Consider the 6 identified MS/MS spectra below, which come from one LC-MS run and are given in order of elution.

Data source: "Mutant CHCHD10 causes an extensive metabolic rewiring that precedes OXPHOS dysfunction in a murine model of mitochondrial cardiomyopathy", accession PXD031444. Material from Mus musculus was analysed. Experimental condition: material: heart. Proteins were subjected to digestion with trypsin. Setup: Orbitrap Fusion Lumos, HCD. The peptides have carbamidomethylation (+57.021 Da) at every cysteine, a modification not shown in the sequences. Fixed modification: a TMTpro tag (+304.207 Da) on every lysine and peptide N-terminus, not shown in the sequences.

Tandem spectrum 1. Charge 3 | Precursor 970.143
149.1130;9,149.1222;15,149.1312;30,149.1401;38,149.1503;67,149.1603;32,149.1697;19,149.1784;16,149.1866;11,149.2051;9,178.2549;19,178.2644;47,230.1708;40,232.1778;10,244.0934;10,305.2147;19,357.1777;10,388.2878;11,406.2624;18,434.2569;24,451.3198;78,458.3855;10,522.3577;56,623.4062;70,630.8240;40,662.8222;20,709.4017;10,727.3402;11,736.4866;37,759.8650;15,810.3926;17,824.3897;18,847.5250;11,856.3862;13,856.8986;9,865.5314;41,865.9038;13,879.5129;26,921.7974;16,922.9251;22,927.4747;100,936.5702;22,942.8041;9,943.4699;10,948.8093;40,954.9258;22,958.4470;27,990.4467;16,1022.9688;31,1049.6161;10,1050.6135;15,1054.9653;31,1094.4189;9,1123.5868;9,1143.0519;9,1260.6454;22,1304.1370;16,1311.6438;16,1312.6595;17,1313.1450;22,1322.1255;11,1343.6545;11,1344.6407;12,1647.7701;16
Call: EM(+15.99)TERLEDEEEM(+15.99)NAELTAK [99%]
PTMs: oxidation on M2 and oxidation on M12; Share of listed intensity explained: 34%; Backbone bonds with an ion: 11 of 18; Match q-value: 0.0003; Neutral mass: 2907.407 Da; Stretches of unproven order: M2-D8
Ions assigned: 451.3198 y1, 522.3577 y2, 623.4062 y3, 736.4866 y4, 865.5314 y5, 936.5702 y6, 1050.6135 y7, 434.2569 b1, 662.8222 b8²⁺, 727.3402 b9²⁺, 856.3862 b11²⁺, 847.5250 y5-H2O, 1260.6454 b8-CH4SO, 1647.7701 b11-CH4SO, 406.2624 a1, 948.8093 parent-CH4SO³⁺, 305.2147 whole tag

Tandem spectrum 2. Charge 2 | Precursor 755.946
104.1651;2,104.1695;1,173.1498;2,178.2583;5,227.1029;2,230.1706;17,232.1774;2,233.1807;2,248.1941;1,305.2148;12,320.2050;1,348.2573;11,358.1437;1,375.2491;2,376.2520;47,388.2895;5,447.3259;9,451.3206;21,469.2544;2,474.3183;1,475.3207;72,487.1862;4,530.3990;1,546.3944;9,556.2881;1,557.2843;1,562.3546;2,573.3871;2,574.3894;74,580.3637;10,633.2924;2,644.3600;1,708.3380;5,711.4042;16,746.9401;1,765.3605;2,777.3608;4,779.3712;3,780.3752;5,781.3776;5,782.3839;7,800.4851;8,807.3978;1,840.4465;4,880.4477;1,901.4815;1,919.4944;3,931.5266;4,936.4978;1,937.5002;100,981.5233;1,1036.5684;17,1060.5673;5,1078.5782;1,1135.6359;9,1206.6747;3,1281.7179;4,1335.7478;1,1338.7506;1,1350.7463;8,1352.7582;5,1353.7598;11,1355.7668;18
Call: AVVPEMEK [99%]
PTMs: only the fixed ones; Share of listed intensity explained: 76%; Backbone bonds with an ion: 7 of 7; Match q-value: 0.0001; Neutral mass: 1509.877 Da; Stretches of unproven order: none
Ions assigned: 451.3206 y1, 580.3637 y2, 711.4042 y3, 840.4465 y4, 937.5002 y5, 469.2544 y5²⁺, 1036.5684 y6, 1135.6359 y7, 376.2520 b1, 475.3207 b2, 574.3894 b3, 800.4851 b5, 931.5266 b6, 1060.5673 b7, 562.3546 y2-H2O, 919.4944 y5-H2O, 348.2573 a1, 447.3259 a2, 546.3944 a3, 746.9401 parent-H2O²⁺, 227.1029 int(PE), 358.1437 int(PEM), 487.1862 int(PEME), 305.2148 whole tag

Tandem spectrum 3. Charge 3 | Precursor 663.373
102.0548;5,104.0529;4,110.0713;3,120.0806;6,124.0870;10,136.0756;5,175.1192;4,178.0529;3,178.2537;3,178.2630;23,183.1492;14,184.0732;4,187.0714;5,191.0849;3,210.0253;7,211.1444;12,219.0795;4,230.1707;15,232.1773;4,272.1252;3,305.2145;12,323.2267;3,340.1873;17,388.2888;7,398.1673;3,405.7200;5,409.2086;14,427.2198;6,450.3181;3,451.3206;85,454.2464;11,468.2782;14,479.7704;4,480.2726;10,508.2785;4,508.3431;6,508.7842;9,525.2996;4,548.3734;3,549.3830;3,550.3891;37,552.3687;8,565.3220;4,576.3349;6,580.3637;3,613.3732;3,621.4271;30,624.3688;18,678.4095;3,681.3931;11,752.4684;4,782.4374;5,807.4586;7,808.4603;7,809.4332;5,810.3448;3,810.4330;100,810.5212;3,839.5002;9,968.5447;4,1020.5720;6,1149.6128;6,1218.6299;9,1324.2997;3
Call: YGVGEPLESMAVK [99%]
PTMs: only the fixed ones; Share of listed intensity explained: 66%; Backbone bonds with an ion: 11 of 12; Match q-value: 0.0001; Neutral mass: 1987.097 Da; Stretches of unproven order: P6-L7
Ions assigned: 451.3206 y1, 550.3891 y2, 621.4271 y3, 752.4684 y4, 839.5002 y5, 968.5447 y6, 468.2782 b1, 525.2996 b2, 624.3688 b3, 681.3931 b4, 810.4330 b5, 1020.5720 b7, 1149.6128 b8, 1218.6299 b9-H2O, 782.4374 a5, 183.1492 int(PL-CO), 187.0714 int(GE), 191.0849 int(SM-CO), 211.1444 int(PL), 219.0795 int(SM), 340.1873 int(EPL), 427.2198 int(PLES), 102.0548 E immonium, 104.0529 M immonium, 136.0756 Y immonium, 305.2145 whole tag

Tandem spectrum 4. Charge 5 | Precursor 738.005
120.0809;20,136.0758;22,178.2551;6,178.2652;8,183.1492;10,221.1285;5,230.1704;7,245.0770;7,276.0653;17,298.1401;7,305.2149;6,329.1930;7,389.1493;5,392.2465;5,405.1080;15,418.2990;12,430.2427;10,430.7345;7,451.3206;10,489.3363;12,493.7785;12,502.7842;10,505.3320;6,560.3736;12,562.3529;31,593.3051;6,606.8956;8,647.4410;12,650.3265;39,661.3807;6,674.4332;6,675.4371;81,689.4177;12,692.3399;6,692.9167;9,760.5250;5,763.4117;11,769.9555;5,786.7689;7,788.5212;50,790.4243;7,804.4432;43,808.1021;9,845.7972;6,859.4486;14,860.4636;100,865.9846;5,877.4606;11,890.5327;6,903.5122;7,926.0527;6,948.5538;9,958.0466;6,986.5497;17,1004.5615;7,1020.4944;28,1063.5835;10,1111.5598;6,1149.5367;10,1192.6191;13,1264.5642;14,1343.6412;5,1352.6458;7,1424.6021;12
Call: LAAEDVTFIGPDTHAIQAM(+15.99)GDKIESK [99%]
PTMs: oxidation on M19; Share of listed intensity explained: 24%; Backbone bonds with an ion: 14 of 25; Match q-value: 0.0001; Neutral mass: 3684.989 Da; Stretches of unproven order: G10-H14, A15-I16, Q17-M19, G20-D21, K22-S25
Ions assigned: 451.3206 y1, 606.8956 y5²⁺, 692.9167 y7²⁺, 865.9846 y10²⁺, 958.0466 y12²⁺, 808.1021 y17³⁺, 845.7972 y18³⁺, 418.2990 b1, 489.3363 b2, 560.3736 b3, 689.4177 b4, 804.4432 b5, 903.5122 b6, 1004.5615 b7, 926.0527 y12-CH4SO²⁺, 986.5497 b7-H2O, 877.4606 b14-H2O²⁺, 120.0809 F immonium, 305.2149 whole tag
Likely interfering peptide: SLGLICDECPIGYTGPR (3+), giving 329.1930 y3, 430.2427 y4, 505.3320 b2, 562.3529 b3, 593.3051 y5, 650.3265 y6, 675.4371 b4, 763.4117 y7, 788.5212 b5, 860.4636 y8, 948.5538 b6, 1020.4944 y9, 1063.5835 b7, 1149.5367 y10, 1192.6191 b8, 1264.5642 y11, 1352.6458 b9, 1424.6021 y12

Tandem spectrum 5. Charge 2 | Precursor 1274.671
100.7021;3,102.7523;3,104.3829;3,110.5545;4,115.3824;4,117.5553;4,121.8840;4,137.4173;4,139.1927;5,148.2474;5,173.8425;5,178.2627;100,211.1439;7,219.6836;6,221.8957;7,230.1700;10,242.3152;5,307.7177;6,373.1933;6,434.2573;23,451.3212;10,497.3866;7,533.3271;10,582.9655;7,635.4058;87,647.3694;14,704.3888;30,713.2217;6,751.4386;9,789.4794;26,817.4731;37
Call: EVNGLPIMESNYFDPSK [90%]
PTMs: only the fixed ones; Share of listed intensity explained: 53%; Backbone bonds with an ion: 7 of 16; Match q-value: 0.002; Neutral mass: 2547.327 Da; Stretches of unproven order: P6-D14, P15-S16
Ions assigned: 451.3212 y1, 635.4058 y3, 434.2573 b1, 533.3271 b2, 647.3694 b3, 704.3888 b4, 817.4731 b5, 789.4794 a5, 211.1439 int(LP)

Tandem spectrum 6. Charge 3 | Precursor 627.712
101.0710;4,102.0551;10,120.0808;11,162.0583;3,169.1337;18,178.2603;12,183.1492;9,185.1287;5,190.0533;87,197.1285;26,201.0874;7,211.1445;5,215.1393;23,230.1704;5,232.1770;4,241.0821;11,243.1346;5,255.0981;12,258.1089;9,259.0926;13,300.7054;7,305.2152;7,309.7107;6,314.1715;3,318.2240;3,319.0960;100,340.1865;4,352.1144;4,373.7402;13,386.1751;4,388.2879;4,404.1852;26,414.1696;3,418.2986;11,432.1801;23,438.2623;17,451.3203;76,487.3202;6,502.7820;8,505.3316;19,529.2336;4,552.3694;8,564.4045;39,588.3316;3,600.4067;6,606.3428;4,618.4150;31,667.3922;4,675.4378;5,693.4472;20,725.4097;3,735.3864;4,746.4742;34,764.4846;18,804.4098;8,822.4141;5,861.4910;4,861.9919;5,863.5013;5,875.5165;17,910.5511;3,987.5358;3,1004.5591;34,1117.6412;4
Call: LSLQEELAELK [99%]
PTMs: only the fixed ones; Share of listed intensity explained: 40%; Backbone bonds with an ion: 10 of 10; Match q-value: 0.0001; Neutral mass: 1880.114 Da; Stretches of unproven order: none
Ions assigned: 451.3203 y1, 564.4045 y2, 693.4472 y3, 764.4846 y4, 418.2986 b1, 505.3316 b2, 618.4150 b3, 746.4742 b4, 875.5165 b5, 1004.5591 b6, 1117.6412 b7, 675.4378 y3-H2O, 373.7402 y4-H2O²⁺, 487.3202 b2-H2O, 600.4067 b3-H2O, 987.5358 b6-NH3, 314.1715 int(ELA), 101.0710 Q immonium, 102.0551 E immonium, 305.2152 whole tag